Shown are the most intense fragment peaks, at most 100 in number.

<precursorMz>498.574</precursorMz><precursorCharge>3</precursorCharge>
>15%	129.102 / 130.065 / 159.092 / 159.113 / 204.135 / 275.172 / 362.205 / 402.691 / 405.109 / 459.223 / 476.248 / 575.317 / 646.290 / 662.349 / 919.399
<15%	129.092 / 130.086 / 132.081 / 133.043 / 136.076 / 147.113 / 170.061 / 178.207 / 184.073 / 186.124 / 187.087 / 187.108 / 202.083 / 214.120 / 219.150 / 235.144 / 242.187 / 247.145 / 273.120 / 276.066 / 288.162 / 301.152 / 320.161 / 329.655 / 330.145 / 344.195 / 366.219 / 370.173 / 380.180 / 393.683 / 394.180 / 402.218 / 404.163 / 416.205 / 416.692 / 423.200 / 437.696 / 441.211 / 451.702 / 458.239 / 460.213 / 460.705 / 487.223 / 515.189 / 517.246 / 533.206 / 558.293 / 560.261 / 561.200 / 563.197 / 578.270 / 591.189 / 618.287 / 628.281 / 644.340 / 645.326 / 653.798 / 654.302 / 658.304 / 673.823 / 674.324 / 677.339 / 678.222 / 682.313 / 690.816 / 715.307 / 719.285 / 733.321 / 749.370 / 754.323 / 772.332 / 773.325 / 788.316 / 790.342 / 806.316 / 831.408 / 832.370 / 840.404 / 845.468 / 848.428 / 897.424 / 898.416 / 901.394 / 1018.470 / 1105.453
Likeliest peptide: LKC[+57.0215]DEWSVNSAGK
Confidence in the match: 99%
Mods: carbamidomethylation on C3
Chemical formula: C63H100N18O22S
Intensity explained: 66%
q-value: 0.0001
Measured neutral mass: 1492.700 Da
What each peak is:
| m/z | ion |
|---|---|
| 147.113 | y1 +K |
| 204.135 | y2 +G |
| 275.172 | y3 +A |
| 362.205 | y4 +S |
| 476.248 | y5 +N |
| 575.317 | y6 +V |
| 288.162 | y6^2 |
| 662.349 | y7 +S |
| 848.428 | y8 +W |
| 690.816 | y12^2 |
| 242.187 | b2 +LK |
| 402.218 | b3 +C[+57.0215] |
| 517.246 | b4 +D |
| 646.290 | b5 +E |
| 832.370 | b6 +W |
| 416.692 | b6^2 |
| 919.399 | b7 +S |
| 1018.470 | b8 +V |
| 129.102 | y1-H2O |
| 130.086 | y1-NH3 |
| 186.124 | y2-H2O |
| 187.108 | y2-NH3 |
| 344.195 | y4-H2O |
| 458.239 | y5-H2O |
| 459.223 | y5-NH3 |
| 558.293 | y6-NH3 |
| 644.340 | y7-H2O |
| 645.326 | y7-NH3 |
| 831.408 | y8-NH3 |
| 416.205 | y8-NH3^2 |
| 628.281 | b5-H2O |
| 901.394 | b7-H2O |
| 184.073 | int(NS-H2O) |
| 202.083 | int(NS) |
| 214.120 | int(VN) |
| 273.120 | int(NSA) |
| 276.066 | int(C[+57.0215]D) |
| 301.152 | int(SVN) |
| 404.163 | int(KC[+57.0215]D) |
| 405.109 | int(C[+57.0215]DE) |
| 533.206 | int(KC[+57.0215]DE) |
| 591.189 | int(C[+57.0215]DEW) |
| 133.043 | imm. C(cam) |
| 159.092 | imm. W |

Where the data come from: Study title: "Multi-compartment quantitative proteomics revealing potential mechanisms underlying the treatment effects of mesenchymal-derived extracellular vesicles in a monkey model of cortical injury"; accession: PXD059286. Sample species: Macaca mulatta. Conditions of this sample: material: depleted plasma; health: cortical injury of primary motor cortex; time: 14 days after injury (before second infusion). Enzyme used for proteolysis: trypsin. Peptides were fragmented with HCD and the spectra were recorded on Orbitrap Fusion Lumos.